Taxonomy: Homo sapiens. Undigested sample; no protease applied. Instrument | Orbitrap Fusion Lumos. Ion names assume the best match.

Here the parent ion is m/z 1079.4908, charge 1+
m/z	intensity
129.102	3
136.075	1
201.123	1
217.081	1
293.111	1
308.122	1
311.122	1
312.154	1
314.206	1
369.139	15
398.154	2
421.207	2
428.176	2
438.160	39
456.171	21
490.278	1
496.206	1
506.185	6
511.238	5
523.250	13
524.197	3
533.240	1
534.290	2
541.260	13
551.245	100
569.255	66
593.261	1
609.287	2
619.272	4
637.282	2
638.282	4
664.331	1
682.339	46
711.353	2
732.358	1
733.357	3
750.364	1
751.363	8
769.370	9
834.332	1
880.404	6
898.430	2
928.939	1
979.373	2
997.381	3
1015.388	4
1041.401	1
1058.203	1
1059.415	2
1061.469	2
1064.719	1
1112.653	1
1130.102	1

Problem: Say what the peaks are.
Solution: y2 +EY = 311.122 | y3 +S = 398.154 | y4 +I = 511.238 | y6 +SI = 711.353 | b3 +[Gln->pyro-Glu]-QEQ = 369.139 | b4 +S = 456.171 | b5 +I = 569.255 | b6 +I = 682.339 | b7 +S = 769.370 | y2-H2O = 293.111 | b4-H2O = 438.160 | b5-H2O = 551.245 | b6-H2O = 664.331 | b7-H2O = 751.363 | b8-H2O = 880.404 | a4 = 428.176 | a5 = 541.260 | precursor-H2O = 1061.469 | SI internal = 201.123 | SE internal = 217.081 | SII internal = 314.206 | Y immonium = 136.075

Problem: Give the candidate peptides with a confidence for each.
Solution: [Gln->pyro-Glu]-QEQSIISEY - 99%